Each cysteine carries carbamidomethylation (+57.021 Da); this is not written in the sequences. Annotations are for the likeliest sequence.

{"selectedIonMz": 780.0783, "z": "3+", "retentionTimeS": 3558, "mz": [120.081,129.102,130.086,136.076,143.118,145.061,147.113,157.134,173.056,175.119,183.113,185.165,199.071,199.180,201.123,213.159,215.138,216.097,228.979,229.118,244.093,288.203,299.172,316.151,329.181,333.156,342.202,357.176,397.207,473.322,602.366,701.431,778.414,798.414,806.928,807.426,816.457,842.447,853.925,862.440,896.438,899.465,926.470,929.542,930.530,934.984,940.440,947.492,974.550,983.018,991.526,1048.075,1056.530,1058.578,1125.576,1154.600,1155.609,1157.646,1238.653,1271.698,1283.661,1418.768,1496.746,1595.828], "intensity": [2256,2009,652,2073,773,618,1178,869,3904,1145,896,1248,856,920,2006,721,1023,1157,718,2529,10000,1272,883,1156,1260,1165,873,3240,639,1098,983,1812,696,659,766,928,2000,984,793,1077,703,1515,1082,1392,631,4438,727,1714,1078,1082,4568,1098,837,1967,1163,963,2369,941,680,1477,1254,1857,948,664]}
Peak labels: none
Call: none found
Neutral mass: 2337.213 Da

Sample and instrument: The sample: organism: Metallosphaera javensis and Candidatus Micrarchaeota ARM-1; material: whole cells; treatment: co-culture with symbiont ARM-1. Enzyme: trypsin. Fragmentation: HCD; instrument: Orbitrap Exploris 480.